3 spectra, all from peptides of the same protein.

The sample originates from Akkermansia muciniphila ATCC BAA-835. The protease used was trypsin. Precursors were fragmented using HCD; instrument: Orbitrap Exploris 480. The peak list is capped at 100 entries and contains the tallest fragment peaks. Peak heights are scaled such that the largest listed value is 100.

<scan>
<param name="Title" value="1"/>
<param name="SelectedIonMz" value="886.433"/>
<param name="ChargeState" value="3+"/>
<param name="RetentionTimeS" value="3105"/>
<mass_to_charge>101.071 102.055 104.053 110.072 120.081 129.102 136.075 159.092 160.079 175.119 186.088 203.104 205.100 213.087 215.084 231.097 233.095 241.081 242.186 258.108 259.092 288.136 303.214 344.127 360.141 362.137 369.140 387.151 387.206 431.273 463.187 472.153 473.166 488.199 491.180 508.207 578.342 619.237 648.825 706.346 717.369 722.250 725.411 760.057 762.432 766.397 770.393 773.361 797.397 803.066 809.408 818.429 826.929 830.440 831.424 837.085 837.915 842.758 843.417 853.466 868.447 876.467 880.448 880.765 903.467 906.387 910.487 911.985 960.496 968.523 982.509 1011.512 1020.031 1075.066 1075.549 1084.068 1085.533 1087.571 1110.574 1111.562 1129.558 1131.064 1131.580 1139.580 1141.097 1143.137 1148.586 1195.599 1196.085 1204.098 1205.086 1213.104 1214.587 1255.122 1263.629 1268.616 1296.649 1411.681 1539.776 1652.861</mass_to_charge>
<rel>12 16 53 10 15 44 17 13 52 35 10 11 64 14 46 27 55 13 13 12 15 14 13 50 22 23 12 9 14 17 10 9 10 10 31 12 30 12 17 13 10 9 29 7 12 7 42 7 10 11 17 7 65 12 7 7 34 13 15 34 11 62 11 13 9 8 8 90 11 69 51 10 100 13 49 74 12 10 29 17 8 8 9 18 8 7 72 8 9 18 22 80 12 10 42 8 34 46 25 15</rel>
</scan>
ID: MTEEQCLAVLKDWQEQFFQKR
P(correct): 99%
Fragment assignments: y16++ 1020.031, y14++ 911.985, y19++ 1213.104, y17++ 1084.068, y18++ 1148.586, y15++ 968.523, y12++ 826.929, a2+ 205.100, y13++ 876.467, b2+ 233.095, immonium M 104.053, y7+ 982.509, b3-H2O+ 344.127, y17-NH3++ 1075.549, y10+ 1411.681, b2-H2O+ 215.084, y11++ 770.393, y20++ 1263.629, y1+ 175.119, y9+ 1296.649, y6+ 853.466, b4+ 491.180, y4+ 578.342, y8+ 1110.574, y5+ 725.411, int(TE) 231.097, y11+ 1539.776, b3+ 362.137, int(TEE) 360.141, y19-H2O++ 1204.098, y18-H2O++ 1139.580, y9++ 648.825, y3+ 431.273, immonium E 102.055, int(EE) 259.092, immonium F 120.081, y12+ 1652.861, int(TE-H2O) 213.087, int(CLAV) 387.206, int(CLA) 288.136, y17-H2O++ 1075.066, y10++ 706.346, y20+++ 842.758, immonium W 159.092, int(EE-H2O) 241.081, int(LK) 242.186, precursor-NH3+++ 880.765, y2+ 303.214, int(EEQ-H2O) 369.140, int(EQ) 258.108, immonium Q 101.071, b5+ 619.237, int(TE-CO) 203.104, b4-H2O+ 473.166, y16-NH3++ 1011.512, int(TEEQ) 488.199, y20-NH3++ 1255.122, a4+ 463.187, int(EEQ) 387.151, y14-NH3++ 903.467, b6+ 722.250, y12-NH3++ 818.429

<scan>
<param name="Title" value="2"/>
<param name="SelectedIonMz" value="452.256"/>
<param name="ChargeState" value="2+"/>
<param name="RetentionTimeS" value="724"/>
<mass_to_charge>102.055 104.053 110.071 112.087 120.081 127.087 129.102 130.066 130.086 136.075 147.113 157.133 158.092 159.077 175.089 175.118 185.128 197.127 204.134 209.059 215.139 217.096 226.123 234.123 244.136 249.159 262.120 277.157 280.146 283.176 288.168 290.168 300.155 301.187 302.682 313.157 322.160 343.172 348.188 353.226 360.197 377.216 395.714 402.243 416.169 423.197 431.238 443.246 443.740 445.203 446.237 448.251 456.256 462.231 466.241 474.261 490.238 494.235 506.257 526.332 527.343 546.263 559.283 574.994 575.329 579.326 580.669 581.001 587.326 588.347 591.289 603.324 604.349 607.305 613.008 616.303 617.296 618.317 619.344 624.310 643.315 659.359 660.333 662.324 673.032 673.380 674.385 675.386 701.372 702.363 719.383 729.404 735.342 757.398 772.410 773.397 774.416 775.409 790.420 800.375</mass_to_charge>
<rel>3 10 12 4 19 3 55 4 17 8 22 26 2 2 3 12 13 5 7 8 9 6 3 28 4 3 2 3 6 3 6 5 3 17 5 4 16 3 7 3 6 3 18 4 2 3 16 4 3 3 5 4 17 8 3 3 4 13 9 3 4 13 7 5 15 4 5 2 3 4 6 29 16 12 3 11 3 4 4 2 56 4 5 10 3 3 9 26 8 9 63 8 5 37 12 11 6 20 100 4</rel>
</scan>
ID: LADRFPGK
P(correct): 99%
Fragment assignments: y7+ 790.420, y6+ 719.383, y1-H2O+ 129.102, b7+ 757.398, b5+ 603.324, a2+ 157.133, y1+ 147.113, immonium F 120.081, y7++ 395.714, y3+ 301.187, y1-NH3+ 130.086, b4+ 456.256, a5+ 575.329, b2+ 185.128, y7-H2O+ 772.410, y7-NH3+ 773.397, y6-NH3+ 702.363, y6-H2O+ 701.372, a7+ 729.404, y2+ 204.134, y6++ 360.197, y5++ 302.682, precursor-H2O++ 443.246, y4+ 448.251, immonium R-NH3 112.087, int(ADRF) 490.238, b3+ 300.155, y3-H2O+ 283.176, precursor-NH3++ 443.740, y5-NH3+ 587.326, int(ADR) 343.172
Likely also present: ARTYDQIETTR (3+), giving y1+ 175.118, y3+ 377.216, y4+ 506.257, y5+ 619.344, b6+ 735.342

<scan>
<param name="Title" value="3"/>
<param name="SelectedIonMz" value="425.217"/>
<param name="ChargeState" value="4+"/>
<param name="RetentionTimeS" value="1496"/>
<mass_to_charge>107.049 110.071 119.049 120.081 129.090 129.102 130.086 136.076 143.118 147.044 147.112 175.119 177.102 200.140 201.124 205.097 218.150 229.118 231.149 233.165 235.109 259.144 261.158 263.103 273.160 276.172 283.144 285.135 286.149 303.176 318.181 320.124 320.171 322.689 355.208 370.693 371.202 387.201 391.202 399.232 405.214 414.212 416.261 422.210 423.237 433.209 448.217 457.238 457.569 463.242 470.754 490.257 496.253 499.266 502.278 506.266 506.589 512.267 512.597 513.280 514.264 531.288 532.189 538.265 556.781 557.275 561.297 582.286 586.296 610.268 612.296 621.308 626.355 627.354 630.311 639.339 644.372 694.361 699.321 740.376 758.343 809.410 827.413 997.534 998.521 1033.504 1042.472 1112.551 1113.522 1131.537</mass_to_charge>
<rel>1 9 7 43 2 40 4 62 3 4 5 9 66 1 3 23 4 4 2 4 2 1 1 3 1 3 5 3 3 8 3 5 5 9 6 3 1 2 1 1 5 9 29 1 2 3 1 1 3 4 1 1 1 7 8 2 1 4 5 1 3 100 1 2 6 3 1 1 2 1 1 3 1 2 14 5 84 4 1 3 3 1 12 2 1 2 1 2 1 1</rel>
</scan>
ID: YFKFDGISTHFHAK
P(correct): 99%
Fragment assignments: immonium Y 136.076, immonium F 120.081, y1-H2O+ 129.102, y11++ 630.311, y7+ 827.413, y7++ 414.212, immonium H 110.071, y4+ 502.278, y9++ 499.266, y10++ 556.781, y3+ 355.208, y13+++ isotope 512.597, int(FDG) 320.124, y5+ 639.339, a2+ 283.144, y5++ 320.171, y1+ 147.112, y7-H2O++ 405.214, y13+++ 512.267, y2+ 218.150, y12++ 694.361, y1-NH3+ 130.086, y12+++ 463.242, y11-H2O++ 621.308, y2-NH3+ 201.124, y6+ 740.376, y6++ 370.693, b6+ 758.343, y9+ 997.534, int(FKFD) 538.265, b4+ 586.296, y10+ 1112.551, int(FKF) 423.237, y7-H2O+ 809.410, b3-NH3+ 422.210, b9-NH3+ 1042.472, int(KFDG) 448.217, y9-H2O++ 490.257, y8++ 470.754, y2-H2O+ 200.140
Likely also present: GFIDIQR (2+), giving y1+ 175.119, b2+ 205.097, y2+ 303.176, b3+ 318.181, y3+ 416.261, b4+ 433.209, y4+ 531.288, y5+ 644.372

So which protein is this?
Enterotoxin (Amuc_0216, B2UMB0).

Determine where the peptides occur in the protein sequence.
LADRFPGK (115-122), MTEEQCLAVLKDWQEQFFQKR (441-461), YFKFDGISTHFHAK (564-577).

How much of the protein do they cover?
Coverage: 43 of 845 residues, 5%.